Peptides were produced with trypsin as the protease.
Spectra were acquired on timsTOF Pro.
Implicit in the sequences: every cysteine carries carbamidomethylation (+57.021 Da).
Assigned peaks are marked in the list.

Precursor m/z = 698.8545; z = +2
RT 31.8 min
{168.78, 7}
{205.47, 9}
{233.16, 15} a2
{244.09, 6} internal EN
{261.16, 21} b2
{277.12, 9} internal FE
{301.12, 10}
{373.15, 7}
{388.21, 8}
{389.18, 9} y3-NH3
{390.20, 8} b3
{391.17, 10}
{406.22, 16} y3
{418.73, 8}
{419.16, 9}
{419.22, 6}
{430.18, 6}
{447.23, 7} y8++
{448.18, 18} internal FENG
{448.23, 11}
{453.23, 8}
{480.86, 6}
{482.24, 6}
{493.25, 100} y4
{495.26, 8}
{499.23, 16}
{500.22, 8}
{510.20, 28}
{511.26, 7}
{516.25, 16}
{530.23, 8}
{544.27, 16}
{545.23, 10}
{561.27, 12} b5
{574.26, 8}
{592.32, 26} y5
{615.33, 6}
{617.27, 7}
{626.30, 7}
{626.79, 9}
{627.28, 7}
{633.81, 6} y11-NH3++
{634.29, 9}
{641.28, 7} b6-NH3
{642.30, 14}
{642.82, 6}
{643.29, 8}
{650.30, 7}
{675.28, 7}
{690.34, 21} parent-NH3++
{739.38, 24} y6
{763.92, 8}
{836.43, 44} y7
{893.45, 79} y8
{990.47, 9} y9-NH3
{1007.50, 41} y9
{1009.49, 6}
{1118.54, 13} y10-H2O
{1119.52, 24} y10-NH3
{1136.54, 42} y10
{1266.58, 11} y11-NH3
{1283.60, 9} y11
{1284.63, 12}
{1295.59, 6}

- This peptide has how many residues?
  Its length is 12 residues.

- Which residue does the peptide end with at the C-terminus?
  Lysine, K.

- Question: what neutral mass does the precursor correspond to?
  M = (m/z − 1.00728) × 2 = 1395.694 Da.

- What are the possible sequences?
  IFENGPFVSCVK - 99%

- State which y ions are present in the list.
  y3, y4, y5, y6, y7, y8, y9, y10 and y11.

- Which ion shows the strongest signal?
  m/z 493.25 is due to y4, that is, the last 4 residues (SCVK), charge 1+.

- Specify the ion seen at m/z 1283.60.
  The peak at m/z 1283.60 is the ion y11, which here means the last 11 residues (FENGPFVSCVK), charge 1+.

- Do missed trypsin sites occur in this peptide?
  No, none.